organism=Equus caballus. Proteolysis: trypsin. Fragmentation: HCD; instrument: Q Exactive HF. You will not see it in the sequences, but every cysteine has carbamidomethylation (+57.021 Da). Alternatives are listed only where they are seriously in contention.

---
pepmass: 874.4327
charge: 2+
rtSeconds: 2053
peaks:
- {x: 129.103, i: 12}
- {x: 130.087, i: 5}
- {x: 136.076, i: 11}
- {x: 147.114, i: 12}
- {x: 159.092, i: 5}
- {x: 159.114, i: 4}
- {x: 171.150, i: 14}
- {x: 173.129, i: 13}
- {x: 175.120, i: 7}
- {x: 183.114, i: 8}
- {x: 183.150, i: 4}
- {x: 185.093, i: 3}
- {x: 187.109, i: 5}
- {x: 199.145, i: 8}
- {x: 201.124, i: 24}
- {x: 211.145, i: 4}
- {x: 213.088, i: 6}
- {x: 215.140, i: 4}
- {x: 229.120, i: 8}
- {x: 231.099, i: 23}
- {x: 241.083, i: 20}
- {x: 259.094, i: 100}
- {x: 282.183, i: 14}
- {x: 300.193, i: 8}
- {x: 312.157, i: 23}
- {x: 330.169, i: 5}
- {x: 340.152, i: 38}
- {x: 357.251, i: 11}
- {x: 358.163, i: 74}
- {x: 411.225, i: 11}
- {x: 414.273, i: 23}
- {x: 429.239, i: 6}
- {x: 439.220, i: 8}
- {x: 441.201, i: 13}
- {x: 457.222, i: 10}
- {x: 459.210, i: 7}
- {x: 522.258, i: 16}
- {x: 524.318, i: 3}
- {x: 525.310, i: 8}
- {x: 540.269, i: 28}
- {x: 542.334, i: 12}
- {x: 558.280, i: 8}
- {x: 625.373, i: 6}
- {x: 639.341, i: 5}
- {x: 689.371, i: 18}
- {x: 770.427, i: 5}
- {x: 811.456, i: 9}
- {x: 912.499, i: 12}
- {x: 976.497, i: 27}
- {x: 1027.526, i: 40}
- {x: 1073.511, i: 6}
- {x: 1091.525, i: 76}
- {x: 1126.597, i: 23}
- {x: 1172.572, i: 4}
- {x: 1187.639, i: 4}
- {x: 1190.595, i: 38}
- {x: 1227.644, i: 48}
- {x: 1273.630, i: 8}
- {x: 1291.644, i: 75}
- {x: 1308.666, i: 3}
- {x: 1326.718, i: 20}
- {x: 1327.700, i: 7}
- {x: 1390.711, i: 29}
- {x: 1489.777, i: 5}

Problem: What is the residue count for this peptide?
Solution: Peptide length = 15 residues.

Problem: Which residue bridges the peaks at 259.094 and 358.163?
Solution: With a residue mass of 99.068, valine (V) matches the gap of 99.069.

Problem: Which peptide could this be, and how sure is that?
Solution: EEVVTVDTWM(+15.99)QGPLK, probability 90%

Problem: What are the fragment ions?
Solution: 147.114: y1 | 357.251: y3 | 414.273: y4 | 542.334: y5 | 689.371: y6 | 976.497: y8 | 1091.525: y9 | 1190.595: y10 | 1291.644: y11 | 1390.711: y12 | 1489.777: y13 | 259.094: b2 | 358.163: b3 | 558.280: b5 | 129.103: y1-18 | 130.087: y1-17 | 525.310: y5-17 | 625.373: y6-64 | 811.456: y7-64 | 912.499: y8-64 | 1027.526: y9-64 | 1073.511: y9-18 | 1126.597: y10-64 | 1227.644: y11-64 | 1273.630: y11-18 | 1326.718: y12-64 | 241.083: b2-18 | 340.152: b3-18 | 439.220: b4-18 | 540.269: b5-18 | 639.341: b6-18 | 231.099: a2 | 330.169: a3 | 171.150: VV-28 internal | 173.129: VT-28 internal | 183.114: VT-18 internal | 183.150: PL-28 internal | 199.145: VV internal | 201.124: VT internal | 211.145: PL internal | 229.120: EV internal | 282.183: VVT-18 internal | 300.193: VVT internal | 429.239: EVVT internal | 159.092: imm W

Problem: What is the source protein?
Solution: Glutathione S-transferase (LOC100053249, F6VSN2), residues 41 to 55.